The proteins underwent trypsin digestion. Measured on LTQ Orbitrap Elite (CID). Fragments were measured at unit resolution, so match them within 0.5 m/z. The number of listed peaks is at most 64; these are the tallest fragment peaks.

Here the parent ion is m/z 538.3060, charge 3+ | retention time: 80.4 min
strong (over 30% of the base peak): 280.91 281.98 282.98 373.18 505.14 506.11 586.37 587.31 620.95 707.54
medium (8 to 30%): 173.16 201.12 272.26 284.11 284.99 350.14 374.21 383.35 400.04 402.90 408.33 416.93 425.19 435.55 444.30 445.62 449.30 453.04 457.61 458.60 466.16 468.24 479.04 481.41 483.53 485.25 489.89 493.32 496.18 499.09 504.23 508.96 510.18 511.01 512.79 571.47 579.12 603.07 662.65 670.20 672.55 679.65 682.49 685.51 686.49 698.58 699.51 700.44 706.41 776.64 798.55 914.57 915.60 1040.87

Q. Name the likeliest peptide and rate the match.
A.
* TVSLDAGK[+43.0058]VINVTPR - 90%

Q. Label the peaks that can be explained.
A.
y2: 272.26
y3: 373.18
y5: 586.37
y6: 699.51
y7: 798.55
y8++: 485.25
b2: 201.12
b8++: 408.33
b9: 914.57
b11++: 571.47
b12++: 620.95
a2: 173.16
y3 isotope: 374.21
b9 isotope: 915.60